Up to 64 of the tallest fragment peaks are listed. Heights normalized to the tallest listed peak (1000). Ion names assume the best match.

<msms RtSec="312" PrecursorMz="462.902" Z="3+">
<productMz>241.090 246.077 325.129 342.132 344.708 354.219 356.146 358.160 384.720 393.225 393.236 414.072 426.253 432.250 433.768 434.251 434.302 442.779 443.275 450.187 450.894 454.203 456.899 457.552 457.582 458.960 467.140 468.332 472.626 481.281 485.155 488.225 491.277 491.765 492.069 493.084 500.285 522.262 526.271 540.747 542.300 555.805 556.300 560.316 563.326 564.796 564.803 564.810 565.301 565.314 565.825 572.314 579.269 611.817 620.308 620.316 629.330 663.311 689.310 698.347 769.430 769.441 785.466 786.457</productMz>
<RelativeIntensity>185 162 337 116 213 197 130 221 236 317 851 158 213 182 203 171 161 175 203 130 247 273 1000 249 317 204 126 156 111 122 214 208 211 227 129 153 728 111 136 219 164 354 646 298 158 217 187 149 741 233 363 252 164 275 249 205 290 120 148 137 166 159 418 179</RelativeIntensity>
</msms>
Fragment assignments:
432.250: y3
560.316: y4
344.708: y5++
785.466: y6
393.236: y6++
500.285: y8++
564.803: y9++
629.330: y10++
542.300: y4-H2O
384.720: y6-NH3++
433.768: y7-H2O++
434.251: y7-NH3++
491.277: y8-H2O++
491.765: y8-NH3++
555.805: y9-H2O++
556.300: y9-NH3++
620.316: y10-H2O++
485.155: b4-H2O
456.899: prec-H2O+++
Best candidate: EEEDVPKQKER
Certainty: near certain
Competing matches: none found
Monoisotopic mass: 1385.6787 Da; Intensity explained: 43%; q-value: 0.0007; Species: Mus musculus; Precursor neutral mass: 1385.684 Da

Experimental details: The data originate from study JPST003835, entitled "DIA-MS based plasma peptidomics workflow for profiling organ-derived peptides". organism=Mus musculus. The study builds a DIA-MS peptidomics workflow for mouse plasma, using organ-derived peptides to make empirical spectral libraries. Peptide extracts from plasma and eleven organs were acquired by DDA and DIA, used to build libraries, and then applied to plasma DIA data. Sample details: material: liver; extract: endogenous peptide extract. Data were acquired on peptides that had not been treated with a protease. Data were collected on timsTOF HT.